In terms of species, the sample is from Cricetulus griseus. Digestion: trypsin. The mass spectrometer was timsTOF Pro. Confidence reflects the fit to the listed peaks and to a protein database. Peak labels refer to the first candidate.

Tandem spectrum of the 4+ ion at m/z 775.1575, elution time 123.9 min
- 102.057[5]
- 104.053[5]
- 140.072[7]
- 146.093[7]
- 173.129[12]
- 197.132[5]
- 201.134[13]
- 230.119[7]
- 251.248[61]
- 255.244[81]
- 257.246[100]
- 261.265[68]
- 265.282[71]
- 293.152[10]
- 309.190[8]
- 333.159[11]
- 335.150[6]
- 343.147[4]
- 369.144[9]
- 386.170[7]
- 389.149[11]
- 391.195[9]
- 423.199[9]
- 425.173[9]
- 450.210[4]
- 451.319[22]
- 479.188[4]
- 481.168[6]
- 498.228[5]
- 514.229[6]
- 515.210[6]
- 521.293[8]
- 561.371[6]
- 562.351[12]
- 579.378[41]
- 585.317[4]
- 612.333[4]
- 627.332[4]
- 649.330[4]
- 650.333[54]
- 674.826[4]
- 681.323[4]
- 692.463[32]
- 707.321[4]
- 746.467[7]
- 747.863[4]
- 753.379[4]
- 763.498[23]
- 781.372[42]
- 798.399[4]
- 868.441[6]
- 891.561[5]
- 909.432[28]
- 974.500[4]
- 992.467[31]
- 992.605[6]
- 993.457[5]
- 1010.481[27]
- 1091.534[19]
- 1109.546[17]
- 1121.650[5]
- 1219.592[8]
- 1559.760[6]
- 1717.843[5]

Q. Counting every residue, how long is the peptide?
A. Peptide length = 21 residues.

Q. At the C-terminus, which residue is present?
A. Residue: lysine (K).

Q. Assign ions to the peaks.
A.
m/z 104.05: immonium M
m/z 386.17: int QQE
m/z 389.15: int EMQ
m/z 451.32: y1
m/z 514.23: int QQEQ
m/z 521.29: b2
m/z 561.37: y2-H2O
m/z 562.35: y2-NH3
m/z 579.38: y2
m/z 650.33: b3
m/z 692.46: y3
m/z 746.47: y4-NH3
m/z 753.38: a4
m/z 763.50: y4
m/z 781.37: b4
m/z 891.56: y5
m/z 909.43: b5
m/z 992.47: b6-H2O
m/z 992.61: y6
m/z 993.46: b6-NH3
m/z 1010.48: b6
m/z 1091.53: b7-H2O
m/z 1109.55: b7
m/z 1121.65: y7
m/z 1219.59: b8-H2O
m/z 1717.84: b12-H2O

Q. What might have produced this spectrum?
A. (+304.21)-SEEMQTVQQEQILQETQALQK(+304.21)
Probability: 90%

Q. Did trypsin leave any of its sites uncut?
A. None present.

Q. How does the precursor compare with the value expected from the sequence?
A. Theoretical m/z 775.1637; mass error -8.0 ppm.